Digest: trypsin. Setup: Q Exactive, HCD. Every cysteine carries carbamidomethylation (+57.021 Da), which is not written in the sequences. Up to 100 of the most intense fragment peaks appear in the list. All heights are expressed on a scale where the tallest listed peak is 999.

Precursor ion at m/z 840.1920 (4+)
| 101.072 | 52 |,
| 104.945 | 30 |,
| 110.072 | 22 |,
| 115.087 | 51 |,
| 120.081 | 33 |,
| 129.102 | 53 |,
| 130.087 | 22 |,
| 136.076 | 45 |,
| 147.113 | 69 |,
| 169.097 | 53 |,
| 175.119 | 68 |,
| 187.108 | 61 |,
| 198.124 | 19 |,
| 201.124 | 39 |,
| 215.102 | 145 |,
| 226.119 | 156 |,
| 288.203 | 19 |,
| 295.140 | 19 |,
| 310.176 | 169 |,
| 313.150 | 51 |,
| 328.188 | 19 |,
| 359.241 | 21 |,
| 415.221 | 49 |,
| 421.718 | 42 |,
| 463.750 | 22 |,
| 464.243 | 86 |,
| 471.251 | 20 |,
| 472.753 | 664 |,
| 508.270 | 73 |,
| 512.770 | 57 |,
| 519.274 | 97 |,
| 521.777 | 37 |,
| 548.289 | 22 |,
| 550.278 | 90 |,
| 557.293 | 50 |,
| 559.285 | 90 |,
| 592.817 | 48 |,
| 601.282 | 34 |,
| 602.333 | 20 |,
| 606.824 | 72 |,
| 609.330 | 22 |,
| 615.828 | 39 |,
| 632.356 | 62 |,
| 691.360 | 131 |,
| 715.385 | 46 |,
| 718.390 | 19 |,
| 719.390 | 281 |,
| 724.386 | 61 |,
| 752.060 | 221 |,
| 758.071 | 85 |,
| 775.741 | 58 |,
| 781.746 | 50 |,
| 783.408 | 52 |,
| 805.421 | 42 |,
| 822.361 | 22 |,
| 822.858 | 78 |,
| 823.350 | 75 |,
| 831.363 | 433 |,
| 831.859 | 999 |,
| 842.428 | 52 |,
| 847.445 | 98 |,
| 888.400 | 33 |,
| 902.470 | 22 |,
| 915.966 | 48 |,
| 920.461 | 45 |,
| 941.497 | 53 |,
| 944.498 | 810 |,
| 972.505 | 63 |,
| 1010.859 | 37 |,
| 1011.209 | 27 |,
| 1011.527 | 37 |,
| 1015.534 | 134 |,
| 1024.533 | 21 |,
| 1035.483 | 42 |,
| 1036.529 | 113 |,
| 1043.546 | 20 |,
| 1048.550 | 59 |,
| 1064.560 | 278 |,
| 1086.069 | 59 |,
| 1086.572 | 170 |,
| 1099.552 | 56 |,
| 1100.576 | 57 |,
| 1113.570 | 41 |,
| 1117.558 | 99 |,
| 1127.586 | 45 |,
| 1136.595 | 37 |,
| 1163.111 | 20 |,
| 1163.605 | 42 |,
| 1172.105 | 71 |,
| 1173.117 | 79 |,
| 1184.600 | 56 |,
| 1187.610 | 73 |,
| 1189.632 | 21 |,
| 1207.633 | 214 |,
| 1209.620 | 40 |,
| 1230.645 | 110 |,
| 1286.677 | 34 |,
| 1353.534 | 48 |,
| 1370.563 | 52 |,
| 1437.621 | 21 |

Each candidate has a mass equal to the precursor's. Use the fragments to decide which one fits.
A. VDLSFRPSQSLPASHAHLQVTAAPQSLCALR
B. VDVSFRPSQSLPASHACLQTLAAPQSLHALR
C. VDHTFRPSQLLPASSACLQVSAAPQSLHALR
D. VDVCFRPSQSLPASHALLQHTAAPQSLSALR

A

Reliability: 0.99
Ion assignments: 175.119 y1 | 288.203 y2 | 359.241 y3 | 519.274 y4 | 632.356 y5 | 719.390 y6 | 847.445 y7 | 944.498 y8 | 472.753 y8^2+ | 1015.534 y9 | 508.270 y9^2+ | 1086.572 y10 | 1187.610 y11 | 1286.677 y12 | 1064.560 y20^2+ | 1010.859 y28^3+ | 1048.550 y29^3+ | 215.102 b2 | 328.188 b3 | 415.221 b4 | 718.390 b6 | 902.470 b8 | 1117.558 b10 | 559.285 b10^2+ | 1230.645 b11 | 615.828 b11^2+ | 915.966 b17^2+ | 972.505 b18^2+ | 1036.529 b19^2+ | 691.360 b19^3+ | 1086.069 b20^2+ | 724.386 b20^3+ | 1136.595 b21^2+ | 758.071 b21^3+ | 1172.105 b22^2+ | 781.746 b22^3+ | 1207.633 b23^2+ | 805.421 b23^3+ | 463.750 y8-H2O^2+ | 464.243 y8-NH3^2+ | 310.176 b3-H2O | 1099.552 b10-H2O | 550.278 b10-H2O^2+ | 606.824 b11-H2O^2+ | 1127.586 b21-H2O^2+ | 1163.111 b22-H2O^2+ | 1163.605 b22-NH3^2+ | 187.108 a2 | 169.097 PA internal | 198.124 PQ-CO internal | 201.124 LS internal | 226.119 PQ internal | 295.140 PSQ-H2O internal | 313.150 PSQ internal | 601.282 PASHAH internal | 101.072 immonium Q | 110.072 immonium H | 120.081 immonium F